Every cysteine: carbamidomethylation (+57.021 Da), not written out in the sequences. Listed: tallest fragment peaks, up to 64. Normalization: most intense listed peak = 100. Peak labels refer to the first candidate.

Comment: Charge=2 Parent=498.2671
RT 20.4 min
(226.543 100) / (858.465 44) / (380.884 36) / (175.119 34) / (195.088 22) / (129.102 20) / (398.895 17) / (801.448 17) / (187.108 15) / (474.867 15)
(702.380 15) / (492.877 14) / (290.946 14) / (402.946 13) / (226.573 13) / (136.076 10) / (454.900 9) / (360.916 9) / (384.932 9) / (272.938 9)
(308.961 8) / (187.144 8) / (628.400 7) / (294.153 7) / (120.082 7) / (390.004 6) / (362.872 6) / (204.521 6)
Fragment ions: y1 +R = 175.119; y6 = 702.380; y7 +V = 801.448; y8 +G = 858.465; b2 +HG = 195.088; b3 +V = 294.153
ID: HGVGEVLER (high)
Mods: none | Formula: C42H70N14O14 | Theoretical neutral mass: 994.5196 Da | Explained intensity: 28% | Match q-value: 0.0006 | Source protein: DUF4243 domain-containing protein (FOMPIDRAFT_1112187, S8EM28) | Order not shown by the fragments: G4-E8

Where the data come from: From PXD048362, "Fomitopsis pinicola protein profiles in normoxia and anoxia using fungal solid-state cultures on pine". The sample originates from Fomitopsis pinicola. Digestion protease: trypsin. MS used: Orbitrap Exploris 480.